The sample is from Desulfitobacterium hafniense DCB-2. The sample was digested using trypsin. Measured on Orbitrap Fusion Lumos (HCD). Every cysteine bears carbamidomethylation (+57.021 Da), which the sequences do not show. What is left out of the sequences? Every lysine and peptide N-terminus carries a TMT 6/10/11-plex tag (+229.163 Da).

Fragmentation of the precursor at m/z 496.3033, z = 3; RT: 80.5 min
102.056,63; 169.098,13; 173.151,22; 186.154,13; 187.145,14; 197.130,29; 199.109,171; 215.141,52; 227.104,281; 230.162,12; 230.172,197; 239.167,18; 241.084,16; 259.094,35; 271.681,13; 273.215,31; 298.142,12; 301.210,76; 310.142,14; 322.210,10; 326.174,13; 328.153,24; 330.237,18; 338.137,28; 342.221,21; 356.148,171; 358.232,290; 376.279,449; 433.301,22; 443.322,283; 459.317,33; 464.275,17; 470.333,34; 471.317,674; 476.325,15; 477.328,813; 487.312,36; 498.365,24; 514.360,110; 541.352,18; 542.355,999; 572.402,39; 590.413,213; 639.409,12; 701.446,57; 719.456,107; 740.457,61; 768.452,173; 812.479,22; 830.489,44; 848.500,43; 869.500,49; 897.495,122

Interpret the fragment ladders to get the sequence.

The precursor appears at m/z 496.3033 with charge 3+; its neutral mass is 1485.888 Da.

y ladder, read from the C-terminal end, beginning with water plus a proton (19.018):
y1 376.279: +357.261 = K(+229.16)
y2 477.328: +101.049 = T
y3 590.413: +113.085 = L/I
y4 719.456: +129.043 = E
y5 848.500: +129.044 = E
MH+ exceeds the last y ion by 638.40, corresponding to an unresolved gap

We read the b series from the N-terminus, starting from a proton (1.007):
b1 301.210: +300.203 = A with the terminal +229.16
b2 358.232: +57.022 = G
b3 471.317: +113.085 = L/I
b4 542.355: +71.038 = A
b5 639.409: +97.054 = P
b6 768.452: +129.043 = E
b7 897.495: +129.043 = E
Gap between the last b ion and the whole peptide (MH+, less water): 571.39 = an unresolved gap

Peptide match AGIAPEELTK; calc. mass 1485.881 Da. The ladders do not distinguish L from I.

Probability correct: 0.99
What each peak is:
102.06,immonium E
169.10,AP internal
187.15,LT-CO internal
197.13,LT-H2O internal
199.11,PE-CO internal
215.14,LT internal
227.10,PE internal
230.16,y2-H2O++
230.17,intact tag
239.17,y2++
241.08,EE-H2O internal
259.09,EE internal
273.22,a1
298.14,APE internal
301.21,b1
330.24,a2
338.14,PEE-H2O internal
356.15,PEE internal
358.23,b2
376.28,y1
443.32,a3
459.32,y2-H2O
464.28,y6-H2O++
471.32,b3
477.33,y2
514.36,a4
542.36,b4
572.40,y3-H2O
590.41,y3
639.41,b5
701.45,y4-H2O
719.46,y4
740.46,a6
768.45,b6
830.49,y5-H2O
848.50,y5
869.50,a7
897.50,b7